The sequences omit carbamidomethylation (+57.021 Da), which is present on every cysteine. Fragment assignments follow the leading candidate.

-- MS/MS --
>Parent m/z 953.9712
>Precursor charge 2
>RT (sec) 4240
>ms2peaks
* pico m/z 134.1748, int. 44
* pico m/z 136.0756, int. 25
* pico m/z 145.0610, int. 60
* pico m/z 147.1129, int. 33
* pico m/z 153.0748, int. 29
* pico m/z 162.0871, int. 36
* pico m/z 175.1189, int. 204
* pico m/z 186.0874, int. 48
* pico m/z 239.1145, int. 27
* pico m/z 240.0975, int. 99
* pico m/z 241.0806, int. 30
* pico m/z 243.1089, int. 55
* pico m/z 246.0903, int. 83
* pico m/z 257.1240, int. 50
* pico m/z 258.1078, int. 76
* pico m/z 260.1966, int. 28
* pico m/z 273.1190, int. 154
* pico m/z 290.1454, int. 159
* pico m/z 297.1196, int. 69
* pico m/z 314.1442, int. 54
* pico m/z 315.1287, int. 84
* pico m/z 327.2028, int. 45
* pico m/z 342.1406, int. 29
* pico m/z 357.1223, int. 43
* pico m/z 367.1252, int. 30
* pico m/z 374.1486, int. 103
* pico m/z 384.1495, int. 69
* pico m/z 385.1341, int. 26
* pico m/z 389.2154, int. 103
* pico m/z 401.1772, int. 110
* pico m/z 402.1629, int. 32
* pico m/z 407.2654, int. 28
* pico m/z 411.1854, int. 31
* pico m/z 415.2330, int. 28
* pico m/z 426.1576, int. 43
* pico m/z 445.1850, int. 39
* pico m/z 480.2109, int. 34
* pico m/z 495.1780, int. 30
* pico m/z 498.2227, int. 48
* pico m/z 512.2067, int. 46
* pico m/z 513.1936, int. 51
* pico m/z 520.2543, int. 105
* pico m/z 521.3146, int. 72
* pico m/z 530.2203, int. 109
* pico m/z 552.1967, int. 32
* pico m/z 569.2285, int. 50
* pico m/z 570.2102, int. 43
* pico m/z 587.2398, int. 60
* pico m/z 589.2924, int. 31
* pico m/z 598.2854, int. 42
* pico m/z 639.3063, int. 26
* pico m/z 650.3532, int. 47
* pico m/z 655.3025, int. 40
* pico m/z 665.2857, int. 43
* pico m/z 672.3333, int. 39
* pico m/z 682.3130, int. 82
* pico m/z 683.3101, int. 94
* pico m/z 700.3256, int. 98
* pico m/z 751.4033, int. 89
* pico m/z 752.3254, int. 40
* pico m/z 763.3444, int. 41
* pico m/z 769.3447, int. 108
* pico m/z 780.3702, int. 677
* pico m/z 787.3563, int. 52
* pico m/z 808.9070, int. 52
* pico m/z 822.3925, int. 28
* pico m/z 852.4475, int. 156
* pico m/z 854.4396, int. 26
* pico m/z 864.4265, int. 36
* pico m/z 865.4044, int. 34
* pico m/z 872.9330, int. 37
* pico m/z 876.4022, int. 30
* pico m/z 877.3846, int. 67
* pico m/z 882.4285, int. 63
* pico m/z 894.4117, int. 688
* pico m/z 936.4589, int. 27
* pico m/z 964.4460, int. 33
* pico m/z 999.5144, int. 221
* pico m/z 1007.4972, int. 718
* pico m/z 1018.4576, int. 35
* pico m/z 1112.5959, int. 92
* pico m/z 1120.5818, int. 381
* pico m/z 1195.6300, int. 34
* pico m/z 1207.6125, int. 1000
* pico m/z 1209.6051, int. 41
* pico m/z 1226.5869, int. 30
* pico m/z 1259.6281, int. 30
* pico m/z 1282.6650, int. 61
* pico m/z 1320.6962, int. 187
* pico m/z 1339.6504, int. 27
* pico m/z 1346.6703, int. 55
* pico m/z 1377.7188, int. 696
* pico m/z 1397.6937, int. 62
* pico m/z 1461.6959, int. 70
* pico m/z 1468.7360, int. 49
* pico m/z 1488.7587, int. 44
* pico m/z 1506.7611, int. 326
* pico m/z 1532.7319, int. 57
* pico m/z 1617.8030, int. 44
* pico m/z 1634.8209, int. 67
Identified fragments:
* 175.1189 = y1 +R
* 290.1454 = y2 +D
* 389.2154 = y3 +V
* 520.2543 = y4 +M
* 780.3702 = y6 +PY
* 894.4117 = y7 +N
* 1007.4972 = y8 +I
* 1120.5818 = y9 +I
* 1207.6125 = y10 +S
* 1320.6962 = y11 +L
* 1377.7188 = y12 +G
* 1506.7611 = y13 +E
* 1634.8209 = y14 +Q
* 145.0610 = b2 +SG
* 273.1190 = b3 +Q
* 401.1772 = b4 +Q
* 530.2203 = b5 +E
* 587.2398 = b6 +G
* 700.3256 = b7 +L
* 787.3563 = b8 +S
* 1617.8030 = b15
* 763.3444 = y6-NH3
* 876.4022 = y7-H2O
* 877.3846 = y7-NH3
* 1488.7587 = y13-H2O
* 808.9070 = y14-H2O^2
* 872.9330 = y15-H2O^2
* 384.1495 = b4-NH3
* 512.2067 = b5-H2O
* 513.1936 = b5-NH3
* 569.2285 = b6-H2O
* 570.2102 = b6-NH3
* 682.3130 = b7-H2O
* 769.3447 = b8-H2O
* 882.4285 = b9-H2O
* 672.3333 = a7
* 186.0874 = internal GQ
* 240.0975 = internal QE-H2O
* 257.1240 = internal QQ
* 258.1078 = internal QE
* 297.1196 = internal QEG-H2O
* 314.1442 = internal GQQ
* 315.1287 = internal QEG
* 136.0756 = imm. Y
Match: SGQQEGLSIINPYMVDR
Chance of being right: 0.99
Modified residues: none; Theoretical neutral mass: 1905.9255 Da; Matched intensity: 73%; Source protein: TonB-dependent receptor domain protein (PBR_1931, D8DWA3); Organism: Segatella baroniae; Precursor neutral mass: 1905.928 Da; Residues whose order the peaks leave open: S1-G2, P12-Y13
Further peaks fit a co-eluting peptide: MNQADSM[Oxidation]IFTTENFLK (2+, m/z 953.44): y1 147.1129, b2 246.0903, y2 260.1966, b3 374.1486, y3 407.2654, b4 445.1850, y5 650.3532, y6 751.4033, y7 852.4475, y8 999.5144, y9 1112.5959, y10 1259.6281, y11 1346.6703, y12 1461.6959, y13 1532.7319

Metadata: The origin of the sample is Segatella baroniae B14. Sample conditions: strain: B14; material: cells; medium: M2-B. The enzyme used for digestion was trypsin. Spectra were acquired by HCD fragmentation; the instrument was Q Exactive HF.